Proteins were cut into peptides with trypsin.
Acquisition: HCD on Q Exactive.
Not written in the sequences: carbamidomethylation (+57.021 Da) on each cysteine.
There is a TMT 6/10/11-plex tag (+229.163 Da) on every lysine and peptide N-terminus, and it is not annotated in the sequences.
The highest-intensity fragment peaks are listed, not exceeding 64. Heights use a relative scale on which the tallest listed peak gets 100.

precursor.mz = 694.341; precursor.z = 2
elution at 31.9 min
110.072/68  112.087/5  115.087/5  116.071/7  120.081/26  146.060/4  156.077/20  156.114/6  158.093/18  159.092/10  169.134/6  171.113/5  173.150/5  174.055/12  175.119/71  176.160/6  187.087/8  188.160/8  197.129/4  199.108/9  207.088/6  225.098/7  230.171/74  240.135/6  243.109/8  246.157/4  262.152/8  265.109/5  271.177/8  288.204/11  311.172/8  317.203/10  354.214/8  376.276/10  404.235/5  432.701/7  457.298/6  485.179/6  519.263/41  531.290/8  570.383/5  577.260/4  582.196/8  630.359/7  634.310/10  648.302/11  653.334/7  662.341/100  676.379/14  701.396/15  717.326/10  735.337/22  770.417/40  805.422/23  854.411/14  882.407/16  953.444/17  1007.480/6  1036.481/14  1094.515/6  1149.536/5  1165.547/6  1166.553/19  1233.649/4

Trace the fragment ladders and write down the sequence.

The precursor sits at m/z 694.341 with charge 2+, so the neutral mass is 1386.667 Da.

Starting from a proton (1.007), the b series reads from the N-terminus:
b1 317.203: +316.196 = S with the terminal +229.16
b2 404.235: +87.032 = S
b3 519.263: +115.028 = D
b4 648.302: +129.039 = E
b5 735.337: +87.035 = S
b6 882.407: +147.070 = F
b7 953.444: +71.037 = A
Step from the final b ion to the whole peptide (MH+ - H2O): 416.22 = unidentified residues

These singly charged ions give only part of the sequence: SSDESFA<gap 416.22>.

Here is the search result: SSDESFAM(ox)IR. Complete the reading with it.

M(ox)IR accounts for the 416.22 gap (calc. 416.221).
Calculated mass 1386.665 Da; observed 1386.667 Da.

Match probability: 99%
Identified fragments: R-17 immonium 112.09, F immonium 120.08, y1-17 158.09, y1 175.12, whole tag 230.17, y2-17 271.18, y2 288.20, b1 317.20, b2 404.24, b3 519.26, b4 648.30, precursor-64^2 662.34, y6-64 676.38, b5-18 717.33, b5 735.34, y7-64 805.42, a6 854.41, b6 882.41, b7 953.44, y9-64 1007.48, b8-64 1036.48